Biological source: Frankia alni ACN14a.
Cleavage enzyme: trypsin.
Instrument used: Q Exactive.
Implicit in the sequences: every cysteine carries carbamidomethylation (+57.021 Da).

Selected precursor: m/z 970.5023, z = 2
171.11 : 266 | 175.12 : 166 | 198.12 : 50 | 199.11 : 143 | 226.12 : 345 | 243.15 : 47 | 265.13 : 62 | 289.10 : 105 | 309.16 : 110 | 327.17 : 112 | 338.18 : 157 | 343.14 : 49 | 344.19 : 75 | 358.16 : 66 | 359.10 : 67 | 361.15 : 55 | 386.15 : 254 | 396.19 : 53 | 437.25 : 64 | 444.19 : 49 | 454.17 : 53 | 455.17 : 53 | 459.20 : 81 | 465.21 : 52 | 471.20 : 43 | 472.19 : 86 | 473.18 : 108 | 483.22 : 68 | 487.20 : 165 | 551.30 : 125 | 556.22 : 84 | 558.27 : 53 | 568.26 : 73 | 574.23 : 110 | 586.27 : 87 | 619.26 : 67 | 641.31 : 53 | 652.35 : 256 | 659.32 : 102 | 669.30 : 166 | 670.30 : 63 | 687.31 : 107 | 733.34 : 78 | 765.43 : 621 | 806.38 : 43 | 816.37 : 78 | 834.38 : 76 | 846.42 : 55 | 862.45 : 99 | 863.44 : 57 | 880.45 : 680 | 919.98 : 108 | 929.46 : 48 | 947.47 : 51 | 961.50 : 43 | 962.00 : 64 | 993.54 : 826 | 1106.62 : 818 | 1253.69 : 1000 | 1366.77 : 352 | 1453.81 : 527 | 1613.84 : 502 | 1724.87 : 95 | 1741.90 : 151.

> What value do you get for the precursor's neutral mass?
The m/z less the proton mass (1.00728), all multiplied by 2, is 1938.990 Da.

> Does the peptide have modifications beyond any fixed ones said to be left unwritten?
Modifications to report: none.

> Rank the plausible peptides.
#1 TPQCSLFLLDITNVYR (prob. 99%)

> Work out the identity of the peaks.
171.11: a2+, 175.12: y1+, 198.12: int. PQ-CO, 199.11: b2+, 226.12: int. PQ, 289.10: int. QC, 309.16: b3-H2O+, 327.17: b3+, 338.18: y2+, 343.14: int. CSL-H2O, 361.15: int. CSL, 386.15: int. PQC, 437.25: y3+, 459.20: a4+, 473.18: int. PQCS, 487.20: b4+, 551.30: y4+, 556.22: b5-H2O+, 574.23: b5+, 586.27: int. PQCSL, 652.35: y5+, 659.32: a6+, 669.30: b6-H2O+, 687.31: b6+, 733.34: int. PQCSLF, 765.43: y6+, 806.38: a7+, 816.37: b7-H2O+, 834.38: b7+, 862.45: y7-H2O+, 880.45: y7+, 919.98: y15++, 929.46: b8-H2O+, 947.47: b8+, 961.50: prec-H2O++, 962.00: prec-NH3++, 993.54: y8+, 1106.62: y9+, 1253.69: y10+, 1366.77: y11+, 1453.81: y12+, 1613.84: y13+, 1724.87: y14-NH3+, 1741.90: y14+